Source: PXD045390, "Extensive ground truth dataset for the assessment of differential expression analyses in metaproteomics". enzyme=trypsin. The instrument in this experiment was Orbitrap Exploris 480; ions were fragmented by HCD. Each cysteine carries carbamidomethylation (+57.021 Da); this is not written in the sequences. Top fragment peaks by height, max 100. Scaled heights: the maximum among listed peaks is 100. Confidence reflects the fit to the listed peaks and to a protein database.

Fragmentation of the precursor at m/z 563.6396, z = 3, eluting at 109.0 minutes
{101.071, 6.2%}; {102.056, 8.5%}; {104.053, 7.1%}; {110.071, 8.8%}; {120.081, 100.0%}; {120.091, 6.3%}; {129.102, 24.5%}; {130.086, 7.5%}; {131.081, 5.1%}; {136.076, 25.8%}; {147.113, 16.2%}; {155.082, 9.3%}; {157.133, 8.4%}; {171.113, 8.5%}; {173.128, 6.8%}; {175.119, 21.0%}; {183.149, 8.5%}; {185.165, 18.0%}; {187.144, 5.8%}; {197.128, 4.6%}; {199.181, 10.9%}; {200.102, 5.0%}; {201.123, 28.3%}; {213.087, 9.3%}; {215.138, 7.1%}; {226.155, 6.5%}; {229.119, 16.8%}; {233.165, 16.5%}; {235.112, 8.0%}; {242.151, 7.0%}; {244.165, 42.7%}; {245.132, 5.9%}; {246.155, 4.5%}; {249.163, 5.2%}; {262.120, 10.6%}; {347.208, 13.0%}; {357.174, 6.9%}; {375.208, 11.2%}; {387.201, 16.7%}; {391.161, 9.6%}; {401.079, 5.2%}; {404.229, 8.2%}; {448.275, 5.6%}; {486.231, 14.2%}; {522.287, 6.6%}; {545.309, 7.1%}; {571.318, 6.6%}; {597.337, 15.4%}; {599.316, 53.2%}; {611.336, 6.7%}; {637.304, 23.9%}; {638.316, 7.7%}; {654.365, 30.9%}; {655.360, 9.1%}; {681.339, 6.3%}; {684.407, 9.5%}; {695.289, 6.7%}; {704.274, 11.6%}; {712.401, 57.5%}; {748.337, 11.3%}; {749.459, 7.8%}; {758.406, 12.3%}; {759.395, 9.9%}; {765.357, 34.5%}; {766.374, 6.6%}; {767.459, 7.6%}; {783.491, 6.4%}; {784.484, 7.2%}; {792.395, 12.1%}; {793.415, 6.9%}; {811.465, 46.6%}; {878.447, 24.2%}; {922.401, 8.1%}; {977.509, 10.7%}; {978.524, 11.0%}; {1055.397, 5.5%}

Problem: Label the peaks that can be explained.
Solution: 147.113: y1 | 244.165: y2 | 375.208: y3 | 637.304: y5 | 765.357: y6 | 878.447: y7 | 977.509: y8 | 486.231: b4 | 599.316: b5 | 712.401: b6 | 811.465: b7 | 129.102: y1-H2O | 130.086: y1-NH3 | 226.155: y2-H2O | 748.337: y6-NH3 | 102.056: a1 | 571.318: a5 | 684.407: a6 | 242.151: int IQ | 391.161: int QDF | 101.071: immonium Q | 104.053: immonium M | 120.081: immonium F

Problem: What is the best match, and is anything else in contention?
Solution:
1. ERAEIIVIQDFMPK, probability 98%

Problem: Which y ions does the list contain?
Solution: y1, y2, y3, y5, y6, y7 and y8.

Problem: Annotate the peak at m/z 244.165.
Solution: What appears at m/z 244.165 is y2, namely the last 2 residues (PK), charge 1+.

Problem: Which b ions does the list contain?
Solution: b4, b5, b6 and b7.